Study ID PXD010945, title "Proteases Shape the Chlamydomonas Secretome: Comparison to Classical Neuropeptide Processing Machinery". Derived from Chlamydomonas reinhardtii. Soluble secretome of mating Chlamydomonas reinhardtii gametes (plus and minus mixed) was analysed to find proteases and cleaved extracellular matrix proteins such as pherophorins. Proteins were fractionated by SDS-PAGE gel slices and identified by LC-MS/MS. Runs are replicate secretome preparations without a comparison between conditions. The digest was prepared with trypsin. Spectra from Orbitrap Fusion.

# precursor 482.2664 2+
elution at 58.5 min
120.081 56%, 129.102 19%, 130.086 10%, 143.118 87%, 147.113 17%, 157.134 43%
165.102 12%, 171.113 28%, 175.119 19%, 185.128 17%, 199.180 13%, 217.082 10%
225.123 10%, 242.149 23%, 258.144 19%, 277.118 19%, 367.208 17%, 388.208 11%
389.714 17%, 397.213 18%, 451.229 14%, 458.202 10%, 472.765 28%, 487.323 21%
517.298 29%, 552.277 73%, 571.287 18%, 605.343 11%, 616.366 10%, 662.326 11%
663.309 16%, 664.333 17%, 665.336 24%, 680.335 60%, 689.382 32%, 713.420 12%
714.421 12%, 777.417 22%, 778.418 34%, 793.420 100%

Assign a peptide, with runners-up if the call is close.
{"AVLQTFER": "99%"}

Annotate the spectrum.
175.119 [y1+] | 451.229 [y3+] | 552.277 [y4+] | 680.335 [y5+] | 793.420 [y6+] | 397.213 [y6++] | 171.113 [b2+] | 662.326 [y5-H2O+] | 663.309 [y5-NH3+] | 388.208 [y6-H2O++] | 143.118 [a2+] | 242.149 [internal LQ] | 277.118 [internal FE] | 120.081 [imm F]

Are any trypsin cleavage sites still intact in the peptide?
None were missed.

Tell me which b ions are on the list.
b2.